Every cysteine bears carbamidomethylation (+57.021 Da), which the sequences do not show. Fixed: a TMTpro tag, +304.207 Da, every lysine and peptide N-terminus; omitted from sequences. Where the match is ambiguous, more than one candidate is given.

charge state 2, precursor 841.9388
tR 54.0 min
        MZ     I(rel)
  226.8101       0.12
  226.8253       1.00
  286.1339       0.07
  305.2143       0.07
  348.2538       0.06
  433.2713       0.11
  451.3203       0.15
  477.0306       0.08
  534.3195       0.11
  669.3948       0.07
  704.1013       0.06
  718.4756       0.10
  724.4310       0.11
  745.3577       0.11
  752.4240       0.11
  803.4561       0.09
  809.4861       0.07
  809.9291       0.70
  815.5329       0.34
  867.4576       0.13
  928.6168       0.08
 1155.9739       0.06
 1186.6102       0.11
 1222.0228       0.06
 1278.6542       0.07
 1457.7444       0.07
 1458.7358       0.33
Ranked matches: {"QTAFM[+15.9949]DSMK": "probable"}
Modified residues: oxidation on M5; Observed mass: 1681.863 Da
What each peak is:
tag ion	305.2143
b1	433.2713
y1	451.3203
b2	534.3195
y3	669.3948
a4	724.4310
b4	752.4240
y5-64	867.4576
y8-64	1186.6102

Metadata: Protease used: trypsin. Source instrument: Orbitrap Fusion Lumos.